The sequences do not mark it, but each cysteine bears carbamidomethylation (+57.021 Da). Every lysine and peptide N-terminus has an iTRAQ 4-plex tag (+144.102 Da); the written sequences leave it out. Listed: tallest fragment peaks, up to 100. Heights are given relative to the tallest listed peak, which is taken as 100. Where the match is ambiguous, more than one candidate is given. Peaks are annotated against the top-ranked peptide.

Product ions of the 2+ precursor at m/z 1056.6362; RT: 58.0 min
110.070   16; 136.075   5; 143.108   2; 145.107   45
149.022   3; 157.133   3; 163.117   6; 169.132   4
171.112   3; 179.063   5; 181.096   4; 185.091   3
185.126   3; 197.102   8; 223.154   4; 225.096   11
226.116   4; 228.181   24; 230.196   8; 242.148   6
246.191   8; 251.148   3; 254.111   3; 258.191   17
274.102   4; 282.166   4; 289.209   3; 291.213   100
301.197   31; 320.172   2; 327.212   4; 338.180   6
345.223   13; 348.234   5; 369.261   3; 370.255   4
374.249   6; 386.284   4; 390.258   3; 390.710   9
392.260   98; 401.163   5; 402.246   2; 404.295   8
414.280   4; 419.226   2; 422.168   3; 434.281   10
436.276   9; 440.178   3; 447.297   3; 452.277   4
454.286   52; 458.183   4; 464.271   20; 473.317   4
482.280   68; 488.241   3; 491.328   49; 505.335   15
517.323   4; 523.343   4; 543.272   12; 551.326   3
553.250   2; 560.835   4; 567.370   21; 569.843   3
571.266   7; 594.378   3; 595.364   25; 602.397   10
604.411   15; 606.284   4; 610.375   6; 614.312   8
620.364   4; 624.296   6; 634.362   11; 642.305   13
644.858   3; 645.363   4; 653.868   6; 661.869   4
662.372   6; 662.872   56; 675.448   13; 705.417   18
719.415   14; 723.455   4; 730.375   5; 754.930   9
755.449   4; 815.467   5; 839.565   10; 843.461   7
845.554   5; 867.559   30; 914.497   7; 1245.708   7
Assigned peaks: 110.07 imm(H), 145.11 tag ion, 157.13 internal LA-28, 171.11 internal GL, 185.09 internal PS, 185.13 internal LA, 197.10 internal SH-28, 223.15 internal HL-28, 225.10 internal SH, 230.20 a1, 242.15 internal GLA, 251.15 internal HL, 258.19 b1, 274.10 internal SEG, 291.21 y1, 320.17 internal SHL-18, 327.21 b2-18, 338.18 internal SHL, 345.22 b2, 370.26 internal KP, 374.25 y2-18, 386.28 internal LK, 392.26 y2, 401.16 internal PSSE, 454.29 a3, 458.18 internal PSSEG, 464.27 b3-18, 473.32 y3-18, 482.28 b3, 491.33 y3, 523.34 internal HLK, 560.84 b8-18^2, 567.37 a4, 569.84 b8^2, 571.27 internal PSSEGL, 595.36 b4, 604.41 y4, 610.38 internal SHLK, 634.36 b9^2, 653.87 b10-18^2, 662.87 b10^2, 675.45 y5, 719.42 b11^2, 754.93 b12^2, 839.57 a5, 845.55 y7, 867.56 b5, 1245.71 y11
First choice: LSHLKPSSEGLAIVTK
Est. probability: 0.99
Calculated monoisotopic mass: 2111.2680 Da; Mass error: -4.8 ppm; Bond coverage: 13 of 15; Observed mass: 2111.258 Da

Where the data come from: Sample from Homo sapiens. The sample: strain: HCT116; material: cells; health: colorectal cancer; itraq mix: metastatic clone (116, 117) vs non-metastatic parent clone (114, 115). Enzyme: trypsin. Analysis was carried out on LTQ Orbitrap Velos.